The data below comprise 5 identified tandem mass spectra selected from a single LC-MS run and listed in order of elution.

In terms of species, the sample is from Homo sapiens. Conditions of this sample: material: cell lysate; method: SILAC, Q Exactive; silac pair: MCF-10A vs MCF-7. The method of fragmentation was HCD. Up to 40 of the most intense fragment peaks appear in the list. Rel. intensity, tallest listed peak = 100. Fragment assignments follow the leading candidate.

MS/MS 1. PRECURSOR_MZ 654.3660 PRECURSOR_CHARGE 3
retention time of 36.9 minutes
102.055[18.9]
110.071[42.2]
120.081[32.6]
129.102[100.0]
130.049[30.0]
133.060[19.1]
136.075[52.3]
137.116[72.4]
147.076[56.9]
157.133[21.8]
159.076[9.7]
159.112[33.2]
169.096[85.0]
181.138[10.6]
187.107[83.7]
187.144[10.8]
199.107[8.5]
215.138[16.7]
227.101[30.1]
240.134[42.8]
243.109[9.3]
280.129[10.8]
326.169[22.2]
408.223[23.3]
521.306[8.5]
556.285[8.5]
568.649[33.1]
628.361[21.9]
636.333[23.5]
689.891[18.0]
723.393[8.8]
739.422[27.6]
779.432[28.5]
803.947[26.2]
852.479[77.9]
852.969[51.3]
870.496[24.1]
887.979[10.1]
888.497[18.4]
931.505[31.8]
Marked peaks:
m/z 102.055: immonium E
m/z 110.071: immonium H
m/z 130.049: y1-NH3
m/z 147.076: y1
m/z 159.076: SA internal
m/z 159.112: a2
m/z 169.096: b2-H2O
m/z 187.107: b2
m/z 187.144: LT-CO internal
m/z 199.107: PE-CO internal
m/z 215.138: LT internal
m/z 227.101: PE internal
m/z 240.134: b3-H2O
m/z 326.169: PEV internal
m/z 568.649: y17+++
m/z 628.361: y6
m/z 689.891: y14++
m/z 739.422: y15++
m/z 803.947: y16++
m/z 852.479: y17++
m/z 870.496: y9
m/z 887.979: y18++
m/z 931.505: y19++
Ranked matches: {"VSAPEVSVGHKGGKPGLTIQ": "90%"}
Backbone bonds with an ion: 9 of 19
Residues the ladder does not order: S7-K11, G12-K14, P15-I19

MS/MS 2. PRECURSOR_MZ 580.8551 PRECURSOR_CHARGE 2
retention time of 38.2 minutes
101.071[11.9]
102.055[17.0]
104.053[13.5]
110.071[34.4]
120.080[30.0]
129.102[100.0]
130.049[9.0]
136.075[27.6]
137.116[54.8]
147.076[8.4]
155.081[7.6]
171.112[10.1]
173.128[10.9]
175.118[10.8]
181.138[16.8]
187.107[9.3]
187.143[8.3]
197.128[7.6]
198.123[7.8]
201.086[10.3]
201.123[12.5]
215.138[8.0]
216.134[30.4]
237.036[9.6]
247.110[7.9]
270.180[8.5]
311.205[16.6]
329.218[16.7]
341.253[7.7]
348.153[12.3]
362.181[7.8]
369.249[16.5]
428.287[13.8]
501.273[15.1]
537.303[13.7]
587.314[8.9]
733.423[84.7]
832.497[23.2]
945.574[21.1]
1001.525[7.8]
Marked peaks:
m/z 129.102: y1-H2O
m/z 136.075: immonium Y
m/z 198.123: b2-H2O
m/z 216.134: b2
m/z 311.205: b3-H2O
m/z 329.218: b3
m/z 341.253: KLV internal
m/z 428.287: b4
m/z 537.303: y5
m/z 587.314: PVGYGI internal
m/z 733.423: y7
m/z 832.497: y8
m/z 945.574: y9
Ranked matches: {"SKLVPVGYGIK": "90%"}
Backbone bonds with an ion: 4 of 10
Residues the ladder does not order: S1-K2, P5-V6, G7-K11

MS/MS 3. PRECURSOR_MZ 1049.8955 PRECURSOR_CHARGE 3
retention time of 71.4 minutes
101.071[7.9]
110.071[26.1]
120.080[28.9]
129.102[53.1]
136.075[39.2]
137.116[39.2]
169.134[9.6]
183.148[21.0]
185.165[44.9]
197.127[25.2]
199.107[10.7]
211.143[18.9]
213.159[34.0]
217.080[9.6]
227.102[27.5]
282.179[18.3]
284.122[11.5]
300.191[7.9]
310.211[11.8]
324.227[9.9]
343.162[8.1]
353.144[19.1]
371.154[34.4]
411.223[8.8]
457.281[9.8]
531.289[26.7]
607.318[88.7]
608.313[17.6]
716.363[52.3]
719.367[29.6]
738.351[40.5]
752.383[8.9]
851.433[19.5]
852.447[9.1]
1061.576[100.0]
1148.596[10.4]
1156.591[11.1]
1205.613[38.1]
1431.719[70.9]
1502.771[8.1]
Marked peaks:
m/z 120.080: immonium F
m/z 136.075: immonium Y
m/z 169.134: PV-CO internal
m/z 183.148: PI-CO internal
m/z 185.165: a2
m/z 197.127: PV internal
m/z 199.107: EP-CO internal
m/z 211.143: PI internal
m/z 213.159: b2
m/z 217.080: SE internal
m/z 227.102: EP internal
m/z 282.179: b3-H2O
m/z 284.122: PEG internal
m/z 300.191: b3
m/z 310.211: PVL internal
m/z 324.227: PIL internal
m/z 371.154: PEGS internal
m/z 411.223: b4-H2O
m/z 457.281: PVLF internal
m/z 531.289: y9++
m/z 607.318: y5
m/z 716.363: y13++
m/z 738.351: y6
m/z 851.433: y7
m/z 1061.576: y9
m/z 1148.596: y10
m/z 1205.613: y11
m/z 1431.719: y13
m/z 1502.771: y14
Ranked matches: {"VLSEPVLFLKPSTAYAPEGSPILMPAYTR": "90%"}
Backbone bonds with an ion: 10 of 28
Residues the ladder does not order: V1-L2, E4-Y15, P17-E18, P21-I22, P25-R29

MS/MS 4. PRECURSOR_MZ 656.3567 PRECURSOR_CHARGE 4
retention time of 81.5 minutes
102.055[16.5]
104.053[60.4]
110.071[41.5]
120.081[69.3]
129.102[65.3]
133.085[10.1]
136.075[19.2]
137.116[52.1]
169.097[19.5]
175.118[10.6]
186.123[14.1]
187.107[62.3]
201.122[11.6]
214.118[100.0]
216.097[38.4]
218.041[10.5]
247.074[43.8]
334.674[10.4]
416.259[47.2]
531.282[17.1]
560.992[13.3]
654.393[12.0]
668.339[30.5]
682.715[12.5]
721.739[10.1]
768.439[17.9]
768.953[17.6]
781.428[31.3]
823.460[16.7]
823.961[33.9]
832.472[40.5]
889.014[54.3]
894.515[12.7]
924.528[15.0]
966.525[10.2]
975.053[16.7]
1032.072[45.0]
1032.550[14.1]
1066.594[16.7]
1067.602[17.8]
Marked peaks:
m/z 102.055: immonium E
m/z 104.053: immonium M
m/z 110.071: immonium H
m/z 175.118: y1
m/z 186.123: a3
m/z 214.118: b3
m/z 216.097: NT internal
m/z 247.074: MD internal
m/z 334.674: y6++
m/z 416.259: y4
m/z 531.282: y5
m/z 654.393: y12++
m/z 668.339: y6
m/z 768.439: y14++
m/z 781.428: y7
m/z 823.460: y15-H2O++
m/z 823.961: y15-NH3++
m/z 832.472: y15++
m/z 889.014: y16++
m/z 894.515: y8
m/z 924.528: y17++
m/z 966.525: y18-NH3++
m/z 975.053: y18++
m/z 1032.072: y19++
m/z 1066.594: y10
m/z 1067.602: y10 isotope
Ranked matches: {"GGVMDVNTALQEVLKTALIHDGLAR at M+1": "90%"}
Backbone bonds with an ion: 15 of 24
Residues the ladder does not order: G1-V3, M4-V6, E12-V13, L14-K15, T16-A17, G22-A24

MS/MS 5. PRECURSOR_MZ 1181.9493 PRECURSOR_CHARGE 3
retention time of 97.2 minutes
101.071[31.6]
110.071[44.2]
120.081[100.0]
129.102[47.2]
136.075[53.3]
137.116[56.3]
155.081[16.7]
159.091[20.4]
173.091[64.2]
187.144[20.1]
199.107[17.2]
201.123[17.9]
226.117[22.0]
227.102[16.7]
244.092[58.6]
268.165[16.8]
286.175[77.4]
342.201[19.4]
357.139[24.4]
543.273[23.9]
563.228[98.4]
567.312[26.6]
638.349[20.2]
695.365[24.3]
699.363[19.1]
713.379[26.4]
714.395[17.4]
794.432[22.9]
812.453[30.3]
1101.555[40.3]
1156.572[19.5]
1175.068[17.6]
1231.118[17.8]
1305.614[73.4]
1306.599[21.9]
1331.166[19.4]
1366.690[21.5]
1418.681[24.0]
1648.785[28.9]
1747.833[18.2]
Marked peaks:
m/z 155.081: b2-H2O
m/z 173.091: b2
m/z 268.165: b3-H2O
m/z 286.175: b3
m/z 342.201: LLD internal
m/z 567.312: b6-H2O
m/z 638.349: b7-H2O
m/z 695.365: b8-H2O
m/z 713.379: b8
m/z 794.432: b9-H2O
m/z 812.453: b9
m/z 1231.118: y23++
m/z 1331.166: y25++
m/z 1366.690: y26++
m/z 1418.681: y13
m/z 1648.785: y15
m/z 1747.833: y16
Ranked matches: {"TALLDAAGVASLLTTAEVVVTEIPKEEKDPGM[Oxidation]GAM": "90%"}
Backbone bonds with an ion: 9 of 34
Residues the ladder does not order: T1-A2, L4-G8, S11-L12, L13-V19, T21-E22, I23-M35